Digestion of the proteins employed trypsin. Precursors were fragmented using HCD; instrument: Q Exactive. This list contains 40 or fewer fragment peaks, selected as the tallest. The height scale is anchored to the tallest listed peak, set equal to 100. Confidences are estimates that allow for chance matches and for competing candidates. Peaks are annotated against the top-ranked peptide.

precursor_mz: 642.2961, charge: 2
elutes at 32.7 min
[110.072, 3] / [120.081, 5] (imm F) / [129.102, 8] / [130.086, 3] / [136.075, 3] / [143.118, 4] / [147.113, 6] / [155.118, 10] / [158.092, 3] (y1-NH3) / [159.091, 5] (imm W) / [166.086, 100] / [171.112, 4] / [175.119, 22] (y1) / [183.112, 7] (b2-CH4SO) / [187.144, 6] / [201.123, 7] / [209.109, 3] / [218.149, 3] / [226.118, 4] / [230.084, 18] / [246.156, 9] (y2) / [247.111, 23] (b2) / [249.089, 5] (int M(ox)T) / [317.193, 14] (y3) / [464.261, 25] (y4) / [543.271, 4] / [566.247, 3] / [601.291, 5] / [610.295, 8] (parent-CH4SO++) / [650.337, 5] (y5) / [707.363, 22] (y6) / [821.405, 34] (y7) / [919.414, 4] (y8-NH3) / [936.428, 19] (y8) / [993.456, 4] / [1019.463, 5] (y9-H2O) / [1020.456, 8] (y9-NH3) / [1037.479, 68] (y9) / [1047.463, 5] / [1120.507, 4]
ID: VM(ox)TDNGWFAAR [0.99]
Cleavages seen: 9 of 10; Measured neutral mass: 1282.578 Da